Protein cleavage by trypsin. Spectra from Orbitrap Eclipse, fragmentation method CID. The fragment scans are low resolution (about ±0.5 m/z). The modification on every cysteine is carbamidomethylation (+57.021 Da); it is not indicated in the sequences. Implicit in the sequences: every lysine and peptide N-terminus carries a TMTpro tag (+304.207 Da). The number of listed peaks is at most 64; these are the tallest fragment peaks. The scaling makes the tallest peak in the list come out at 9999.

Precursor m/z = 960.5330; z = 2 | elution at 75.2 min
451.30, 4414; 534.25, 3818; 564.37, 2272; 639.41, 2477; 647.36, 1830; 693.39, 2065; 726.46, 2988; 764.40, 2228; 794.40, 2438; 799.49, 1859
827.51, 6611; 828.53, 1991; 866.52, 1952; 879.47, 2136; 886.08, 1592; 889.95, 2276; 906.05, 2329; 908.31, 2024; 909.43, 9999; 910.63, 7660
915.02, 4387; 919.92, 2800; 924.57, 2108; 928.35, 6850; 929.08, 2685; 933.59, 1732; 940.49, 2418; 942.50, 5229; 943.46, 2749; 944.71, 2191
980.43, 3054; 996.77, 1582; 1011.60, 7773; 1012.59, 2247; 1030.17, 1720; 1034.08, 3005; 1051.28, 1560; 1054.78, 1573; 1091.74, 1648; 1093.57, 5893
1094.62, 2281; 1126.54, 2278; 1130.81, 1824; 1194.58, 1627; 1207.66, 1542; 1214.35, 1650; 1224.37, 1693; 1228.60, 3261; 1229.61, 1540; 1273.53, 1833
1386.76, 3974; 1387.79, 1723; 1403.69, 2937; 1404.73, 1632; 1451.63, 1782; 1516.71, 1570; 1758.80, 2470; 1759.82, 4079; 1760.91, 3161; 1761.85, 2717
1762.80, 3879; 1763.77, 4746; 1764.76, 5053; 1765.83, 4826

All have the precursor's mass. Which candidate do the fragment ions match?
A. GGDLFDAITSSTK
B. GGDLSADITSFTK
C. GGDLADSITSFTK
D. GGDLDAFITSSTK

A. In terms of matched b and y ions, the counts are 16 for A, 5 for B, 5 for C and 12 for D.

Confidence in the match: 0.99
Annotation: 909.43 (b6); 1011.60 (y7); 827.51 (y5); 1093.57 (b8); 451.30 (y1); 1386.76 (y10); 534.25 (b3); 980.43 (b7); 726.46 (y4); 639.41 (y3); 794.40 (b5); 940.49 (y6); 1094.62 (b8 isotope); 1126.54 (y8); 1012.59 (y7 isotope); 828.53 (y5 isotope); 1273.53 (y9); 647.36 (b4); 1451.63 (b12-H2O); 1387.79 (y10 isotope); 1194.58 (b9)